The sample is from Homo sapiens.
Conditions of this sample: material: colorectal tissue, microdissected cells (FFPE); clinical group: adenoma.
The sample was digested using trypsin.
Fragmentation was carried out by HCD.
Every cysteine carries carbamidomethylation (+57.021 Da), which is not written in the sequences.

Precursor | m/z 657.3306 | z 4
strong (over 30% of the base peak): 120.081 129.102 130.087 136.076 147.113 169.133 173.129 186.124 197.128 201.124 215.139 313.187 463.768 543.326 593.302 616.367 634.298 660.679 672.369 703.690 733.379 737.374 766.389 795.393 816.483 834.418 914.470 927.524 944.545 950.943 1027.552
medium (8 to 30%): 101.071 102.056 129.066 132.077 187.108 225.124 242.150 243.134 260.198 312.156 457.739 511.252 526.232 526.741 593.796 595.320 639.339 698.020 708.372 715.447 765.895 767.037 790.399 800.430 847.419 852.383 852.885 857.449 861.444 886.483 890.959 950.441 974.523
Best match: ELSSTEAQLHDAQELLQEETRAK
Estimated confidence: very strong, 99%
Elemental formula: C109H180N32O43; Calculated monoisotopic mass: 2625.2882 Da; Mass error: +1.9 ppm; Explained intensity: 39%; Cleavages seen: 13 of 22; Taxon: Homo sapiens; Measured neutral mass: 2625.293 Da
Fragment matches:
- y1, 147.113
- y6, 733.379
- y7, 861.444
- y8, 974.523
- y12++, 708.372
- y13++, 765.895
- y14++, 834.418
- y15++, 890.959
- y17+++, 660.679
- y18+++, 703.690
- y19+++, 737.374
- y20+++, 766.389
- y21+++, 795.393
- b2, 243.134
- y1-H2O, 129.102
- y1-NH3, 130.087
- y2-NH3, 201.124
- b2-H2O, 225.124
- b3-H2O, 312.156
- a1, 102.056
- a2, 215.139
- int(AQL), 313.187
- imm. Q, 101.071